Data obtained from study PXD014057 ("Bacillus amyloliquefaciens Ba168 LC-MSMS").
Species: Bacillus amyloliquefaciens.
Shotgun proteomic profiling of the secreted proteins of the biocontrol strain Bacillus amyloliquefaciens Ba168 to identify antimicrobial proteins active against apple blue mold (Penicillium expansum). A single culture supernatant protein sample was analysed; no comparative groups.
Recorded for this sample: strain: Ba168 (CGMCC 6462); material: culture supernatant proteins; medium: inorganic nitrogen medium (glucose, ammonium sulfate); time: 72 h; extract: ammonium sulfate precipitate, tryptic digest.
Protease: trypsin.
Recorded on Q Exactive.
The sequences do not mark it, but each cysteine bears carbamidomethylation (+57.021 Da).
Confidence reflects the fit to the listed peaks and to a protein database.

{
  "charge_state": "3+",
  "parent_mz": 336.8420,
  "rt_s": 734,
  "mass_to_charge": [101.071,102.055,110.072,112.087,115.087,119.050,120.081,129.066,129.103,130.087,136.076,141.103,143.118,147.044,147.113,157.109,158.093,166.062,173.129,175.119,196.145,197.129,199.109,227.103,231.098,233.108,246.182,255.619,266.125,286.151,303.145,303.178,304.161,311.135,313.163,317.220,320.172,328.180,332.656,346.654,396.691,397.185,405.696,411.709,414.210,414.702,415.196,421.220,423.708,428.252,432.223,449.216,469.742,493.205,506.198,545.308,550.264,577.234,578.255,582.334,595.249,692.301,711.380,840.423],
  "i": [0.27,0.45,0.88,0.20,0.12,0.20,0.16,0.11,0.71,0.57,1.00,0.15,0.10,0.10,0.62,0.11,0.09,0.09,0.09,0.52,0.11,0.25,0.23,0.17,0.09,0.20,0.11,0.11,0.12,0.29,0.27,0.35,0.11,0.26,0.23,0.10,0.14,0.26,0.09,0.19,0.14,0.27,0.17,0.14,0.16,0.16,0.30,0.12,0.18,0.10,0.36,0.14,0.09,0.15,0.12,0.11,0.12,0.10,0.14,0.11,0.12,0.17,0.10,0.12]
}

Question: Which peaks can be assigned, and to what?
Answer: 147.113 -> y1 +K; 246.182 -> y2 +V; 317.220 -> y3 +A; 582.334 -> y5 +HQ; 711.380 -> y6 +E; 840.423 -> y7 +E; 313.163 -> y8 3+ +P; 692.301 -> b6; 346.654 -> b6 2+; 129.103 -> y1-H2O; 130.087 -> y1-NH3; 428.252 -> y4-NH3; 411.709 -> y7-H2O 2+; 141.103 -> a2; 493.205 -> int. PEEH; 101.071 -> immonium Q; 102.055 -> immonium E; 110.072 -> immonium H

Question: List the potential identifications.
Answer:
#1 APEEHQAVK, 0.99